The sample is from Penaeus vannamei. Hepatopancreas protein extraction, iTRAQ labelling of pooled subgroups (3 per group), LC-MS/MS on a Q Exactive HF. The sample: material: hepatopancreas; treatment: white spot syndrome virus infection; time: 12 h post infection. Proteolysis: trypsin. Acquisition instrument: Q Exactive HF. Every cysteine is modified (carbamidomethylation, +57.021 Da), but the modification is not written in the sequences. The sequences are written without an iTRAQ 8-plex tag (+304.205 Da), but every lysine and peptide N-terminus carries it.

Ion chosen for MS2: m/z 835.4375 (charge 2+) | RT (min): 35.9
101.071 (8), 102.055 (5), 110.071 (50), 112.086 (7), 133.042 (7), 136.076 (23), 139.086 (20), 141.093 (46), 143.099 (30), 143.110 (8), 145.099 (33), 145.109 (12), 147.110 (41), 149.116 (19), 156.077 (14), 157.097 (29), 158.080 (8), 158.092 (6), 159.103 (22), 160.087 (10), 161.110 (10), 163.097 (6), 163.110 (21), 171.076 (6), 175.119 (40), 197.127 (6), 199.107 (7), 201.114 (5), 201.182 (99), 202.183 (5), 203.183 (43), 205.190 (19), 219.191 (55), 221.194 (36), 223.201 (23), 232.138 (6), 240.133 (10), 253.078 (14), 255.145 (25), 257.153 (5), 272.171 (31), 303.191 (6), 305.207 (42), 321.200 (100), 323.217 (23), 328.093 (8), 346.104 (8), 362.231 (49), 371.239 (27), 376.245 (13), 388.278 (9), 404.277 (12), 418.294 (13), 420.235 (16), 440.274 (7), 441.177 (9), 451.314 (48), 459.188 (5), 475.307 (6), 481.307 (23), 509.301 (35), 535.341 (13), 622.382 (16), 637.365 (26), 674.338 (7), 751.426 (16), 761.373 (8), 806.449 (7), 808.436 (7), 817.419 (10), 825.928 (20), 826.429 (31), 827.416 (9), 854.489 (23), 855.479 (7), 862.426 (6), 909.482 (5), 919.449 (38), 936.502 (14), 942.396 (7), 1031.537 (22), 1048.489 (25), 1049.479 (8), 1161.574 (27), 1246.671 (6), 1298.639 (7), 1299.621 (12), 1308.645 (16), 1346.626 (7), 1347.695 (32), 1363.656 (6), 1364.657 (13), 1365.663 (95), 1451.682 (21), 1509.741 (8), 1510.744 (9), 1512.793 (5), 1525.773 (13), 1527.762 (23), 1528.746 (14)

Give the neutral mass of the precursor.
The calculation (m/z − 1.00728) × 2 returns 1668.860 Da.

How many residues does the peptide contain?
Its length is 13 residues.

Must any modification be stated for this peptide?
Nope.

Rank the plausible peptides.
- GFLEGTSSSEVPR	near certain, 99%

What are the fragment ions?
immonium E (102.055); immonium R-NH3 (112.086); y1-NH3 (158.092); y1 (175.119); y2-NH3 (255.145); y2 (272.171); b1 (362.231); y3 (371.239); a2 (481.307); b2 (509.301); b3 (622.382); y6 (674.338); b4 (751.426); y7 (761.373); b5 (808.436); prec-H2O++ (826.429); y8 (862.426); b6 (909.482); y9 (919.449); y10 (1048.489); y11 (1161.574); b10 (1299.621); y12 (1308.645)

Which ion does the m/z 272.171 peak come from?
mz=272.171; ion=y2; description=the last 2 residues (PR), charge 1+

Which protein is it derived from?
Guanine nucleotide exchange factor VAV2 (C7M84_024699, A0A423U0B6), residues 755 to 767.